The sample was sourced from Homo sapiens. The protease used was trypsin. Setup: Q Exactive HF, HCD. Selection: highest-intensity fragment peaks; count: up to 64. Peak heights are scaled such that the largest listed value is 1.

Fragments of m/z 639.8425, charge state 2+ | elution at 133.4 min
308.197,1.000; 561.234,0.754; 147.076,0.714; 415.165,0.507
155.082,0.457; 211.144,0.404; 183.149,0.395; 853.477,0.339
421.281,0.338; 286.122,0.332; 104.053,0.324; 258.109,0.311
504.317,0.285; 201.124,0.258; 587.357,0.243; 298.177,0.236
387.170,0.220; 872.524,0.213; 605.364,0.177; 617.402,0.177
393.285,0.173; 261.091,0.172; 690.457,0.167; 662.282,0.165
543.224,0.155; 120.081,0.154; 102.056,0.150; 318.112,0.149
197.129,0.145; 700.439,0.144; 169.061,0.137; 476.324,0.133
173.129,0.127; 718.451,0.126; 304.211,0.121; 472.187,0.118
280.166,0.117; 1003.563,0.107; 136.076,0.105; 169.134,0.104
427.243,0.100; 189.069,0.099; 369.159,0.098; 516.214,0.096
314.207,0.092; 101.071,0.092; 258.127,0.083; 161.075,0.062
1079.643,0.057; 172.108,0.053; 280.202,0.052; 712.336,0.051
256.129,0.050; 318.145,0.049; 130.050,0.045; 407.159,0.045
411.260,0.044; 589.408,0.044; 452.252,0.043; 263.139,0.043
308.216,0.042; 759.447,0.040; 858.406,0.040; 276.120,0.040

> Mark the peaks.
b3 at 308.197 | y6 at 561.234 | y2 at 147.076 | int PGME at 415.165 | int PG at 155.082 | b2 at 211.144 | a2 at 183.149 | b4 at 421.281 | int PGM at 286.122 | imm M at 104.053 | y3-H2O at 258.109 | int PPLPV at 504.317 | int VT at 201.124 | int PVT at 298.177 | int TPGM at 387.170 | b9 at 872.524 | int PPLPVT at 605.364 | b6 at 617.402 | a4 at 393.285 | int ME at 261.091 | a7 at 690.457 | y7 at 662.282 | y6-H2O at 543.224 | imm E at 102.056 | int GME at 318.112 | int PV at 197.129 | b7-H2O at 700.439 | int VT-CO at 173.129 | b7 at 718.451 | int PGMEG at 472.187 | int PVT-H2O at 280.166 | b10 at 1003.563 | int PV-CO at 169.134 | int GM at 189.069 | int GM-CO at 161.075 | a3 at 280.202 | int TPG at 256.129 | y4 at 407.159 | int LPVT at 411.260 | a6 at 589.408 | int PVTPG at 452.252 | y9 at 858.406 | y3 at 276.120

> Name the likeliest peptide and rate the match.
LPPLPVTPGMEGA
Est. probability: 99%
Not ruled out: none in contention

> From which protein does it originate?
Synaptic vesicle membrane protein VAT-1 homolog (VAT1, Q99536), residues 103 to 115.